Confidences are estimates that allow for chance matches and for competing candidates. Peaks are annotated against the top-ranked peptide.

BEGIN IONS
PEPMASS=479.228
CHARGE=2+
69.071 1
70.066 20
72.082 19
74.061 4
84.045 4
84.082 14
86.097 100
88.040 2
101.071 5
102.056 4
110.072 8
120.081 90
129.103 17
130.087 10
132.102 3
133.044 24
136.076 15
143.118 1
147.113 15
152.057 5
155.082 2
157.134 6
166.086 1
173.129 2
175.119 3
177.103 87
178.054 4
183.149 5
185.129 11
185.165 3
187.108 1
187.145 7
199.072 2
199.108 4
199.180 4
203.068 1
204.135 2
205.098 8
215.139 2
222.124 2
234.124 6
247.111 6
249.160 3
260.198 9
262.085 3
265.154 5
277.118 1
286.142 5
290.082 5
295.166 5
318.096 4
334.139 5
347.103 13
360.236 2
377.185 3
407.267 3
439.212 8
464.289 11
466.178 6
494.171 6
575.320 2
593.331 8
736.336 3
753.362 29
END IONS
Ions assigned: y1 147.113, y2 260.198, y3 407.267, y4 464.289, y5 593.331, y6 753.362, y6^2+ 377.185, b2 205.098, b4 494.171, y1-18 129.103, y1-17 130.087, y5-18 575.320, y6-17 736.336, a2 177.103, a4 466.178, int. C(cam)E-28 262.085, int. C(cam)E 290.082, int. EGF 334.139, int. C(cam)EG 347.103, imm. E-18 84.045, imm. K-17 84.082, imm. L/I 86.097, imm. E 102.056, imm. F 120.081, imm. C(cam) 133.044
Peptide call: GFC(cam)EGFLK [very strong, 99%]
Share of listed intensity explained: 72%
Bond coverage: 6 of 7
Protein match: Endoplasmic reticulum resident protein 27 (Erp27, Q9D8U3)
Organism: Mus musculus
Order taken from the database: G1-F2

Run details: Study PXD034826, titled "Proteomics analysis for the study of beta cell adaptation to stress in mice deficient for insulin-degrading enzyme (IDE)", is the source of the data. Sample species: Mus musculus. Conditions of this sample: strain: NOD; material: pancreatic islets. Peptides were produced with trypsin as the protease. MS/MS acquired on timsTOF. Where isotope peaks gave a fragment's charge, it was converted to its singly charged m/z.